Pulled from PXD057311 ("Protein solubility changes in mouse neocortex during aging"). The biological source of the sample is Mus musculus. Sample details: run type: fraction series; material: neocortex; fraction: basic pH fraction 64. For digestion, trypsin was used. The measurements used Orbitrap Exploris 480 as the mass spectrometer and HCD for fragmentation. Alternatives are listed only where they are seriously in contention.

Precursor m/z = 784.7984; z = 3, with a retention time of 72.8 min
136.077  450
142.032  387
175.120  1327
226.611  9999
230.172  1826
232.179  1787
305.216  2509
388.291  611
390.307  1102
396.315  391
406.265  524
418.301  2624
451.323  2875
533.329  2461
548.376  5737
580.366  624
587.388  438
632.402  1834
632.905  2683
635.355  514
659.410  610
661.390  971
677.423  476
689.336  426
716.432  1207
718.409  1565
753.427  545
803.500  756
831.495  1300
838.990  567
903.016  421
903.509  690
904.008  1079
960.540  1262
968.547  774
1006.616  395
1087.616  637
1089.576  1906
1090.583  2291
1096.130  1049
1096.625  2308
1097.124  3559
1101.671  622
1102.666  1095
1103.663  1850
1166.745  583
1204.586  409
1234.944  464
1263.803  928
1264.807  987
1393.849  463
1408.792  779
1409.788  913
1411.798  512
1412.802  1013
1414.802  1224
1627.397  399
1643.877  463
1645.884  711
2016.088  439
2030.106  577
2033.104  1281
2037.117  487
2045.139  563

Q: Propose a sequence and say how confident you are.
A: [TMTpro]-IDQGLEEPGK[TMTpro]EPK[TMTpro]
Match confidence: 99%

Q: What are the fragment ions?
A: y1 at 451.323, y2 at 548.376, y3 at 677.423, y5 at 1166.745, y6 at 1263.803, y6^2+ at 632.402, b1 at 418.301, b2 at 533.329, b3 at 661.390, b4 at 718.409, b5 at 831.495, b6 at 960.540, b7 at 1089.576, b11^2+ at 903.016, y3-H2O at 659.410, a1 at 390.307, a5 at 803.500, int. PGK[TMTpro] at 587.388, int. EPGK[TMTpro] at 716.432, cleaved tag at 305.216, y6^2+ isotope at 632.905, b11^2+ isotope at 903.509, b11^2+ 2nd isotope at 904.008, b7 isotope at 1090.583, y6 isotope at 1264.807

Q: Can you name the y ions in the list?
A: y1, y2, y3, y5 and y6.

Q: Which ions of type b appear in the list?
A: b1, b2, b3, b4, b5, b6, b7 and b11.

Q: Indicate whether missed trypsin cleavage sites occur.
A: 1 left uncut: after K10.